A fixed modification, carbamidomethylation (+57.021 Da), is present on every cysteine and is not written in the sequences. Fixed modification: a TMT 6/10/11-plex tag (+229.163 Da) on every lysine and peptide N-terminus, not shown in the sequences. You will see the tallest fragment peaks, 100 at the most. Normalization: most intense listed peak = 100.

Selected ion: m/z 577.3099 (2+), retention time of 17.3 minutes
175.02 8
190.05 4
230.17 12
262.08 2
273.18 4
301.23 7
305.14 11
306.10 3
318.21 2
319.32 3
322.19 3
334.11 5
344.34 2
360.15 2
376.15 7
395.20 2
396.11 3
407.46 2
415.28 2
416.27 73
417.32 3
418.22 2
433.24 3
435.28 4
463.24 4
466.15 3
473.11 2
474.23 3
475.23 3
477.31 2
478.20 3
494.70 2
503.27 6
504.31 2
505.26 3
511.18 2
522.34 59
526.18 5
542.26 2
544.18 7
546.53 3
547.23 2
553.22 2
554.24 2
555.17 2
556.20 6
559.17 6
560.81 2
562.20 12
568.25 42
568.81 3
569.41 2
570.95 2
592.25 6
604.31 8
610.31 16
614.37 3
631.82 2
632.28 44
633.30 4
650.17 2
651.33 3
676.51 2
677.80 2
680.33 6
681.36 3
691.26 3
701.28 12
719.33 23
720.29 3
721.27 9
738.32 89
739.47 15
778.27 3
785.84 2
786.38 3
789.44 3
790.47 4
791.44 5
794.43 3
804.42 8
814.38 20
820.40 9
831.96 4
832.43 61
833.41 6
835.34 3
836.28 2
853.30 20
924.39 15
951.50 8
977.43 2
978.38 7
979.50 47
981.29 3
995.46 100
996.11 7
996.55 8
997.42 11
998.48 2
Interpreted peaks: {"738.32": "y6", "416.27": "b2", "832.43": "b6", "522.34": "y4", "979.50": "b7", "632.28": "b4", "568.25": "parent-H2O++", "719.33": "b5", "814.38": "b6-H2O", "853.30": "y7", "739.47": "y6 isotope", "701.28": "b5-H2O", "305.14": "y2-NH3", "721.27": "y6-NH3", "804.42": "a6", "604.31": "a4", "175.02": "y1", "951.50": "a7", "301.23": "b1", "503.27": "b3", "833.41": "b6 isotope", "273.18": "a1", "435.28": "y3", "505.26": "y4-NH3", "322.19": "y2", "651.33": "y5", "835.34": "y7-H2O", "614.37": "b4-H2O"}
Sequences that fit:
1. ADSESLFR | 0.99
Modifications: only the fixed ones
Monoisotopic mass: 1152.5978 Da
Cleavages seen: 7 of 7
Source protein: Formate-dependent phosphoribosylglycinamide formyltransferase (purT, Q8XCJ9)
Organism: Escherichia coli
Cleavage: one end was not made by the enzyme

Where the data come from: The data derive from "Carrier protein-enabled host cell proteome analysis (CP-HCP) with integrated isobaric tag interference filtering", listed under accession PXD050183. Species sampled: Escherichia coli. Sample conditions: strain: DH5-alpha; material: cell lysate digest; medium: LB broth. Cleaved with trypsin. The fragmentation method was CID, and the measurements were made on Orbitrap Fusion. MS2 resolution: low (0.5 m/z tolerance).